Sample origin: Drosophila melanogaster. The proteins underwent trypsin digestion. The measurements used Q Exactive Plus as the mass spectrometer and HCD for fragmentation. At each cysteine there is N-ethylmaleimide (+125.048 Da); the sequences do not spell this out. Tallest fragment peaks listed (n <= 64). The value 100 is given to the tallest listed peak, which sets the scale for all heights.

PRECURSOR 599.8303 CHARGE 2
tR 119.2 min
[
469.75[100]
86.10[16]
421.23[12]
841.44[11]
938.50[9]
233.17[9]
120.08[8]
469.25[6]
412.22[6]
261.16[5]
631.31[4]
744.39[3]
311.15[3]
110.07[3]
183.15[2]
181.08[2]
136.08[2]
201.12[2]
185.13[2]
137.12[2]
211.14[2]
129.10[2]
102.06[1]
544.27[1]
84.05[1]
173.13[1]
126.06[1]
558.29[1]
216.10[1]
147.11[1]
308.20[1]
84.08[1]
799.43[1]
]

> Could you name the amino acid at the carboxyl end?
Proline (P)

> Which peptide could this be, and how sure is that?
* LFPPISFR(+10)DP: secure

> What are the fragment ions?
imm(L/I) 86.10
imm(F) 120.08
internal IS-28 173.13
internal PI-28 183.15
internal IS 201.12
internal PI 211.14
a2 233.17
b2 261.16
internal PPI 308.20
y7-18^2+ 412.22
y7^2+ 421.23
y8^2+ 469.75
y4 544.27
y5 631.31
y6 744.39
y7 841.44
y8 938.50

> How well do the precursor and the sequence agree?
From the calculated m/z, 599.8284, an error of +3.2 ppm follows.

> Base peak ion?
m/z 469.75 is y8^2+: the last 8 residues (PPISFRDP), charge 2+.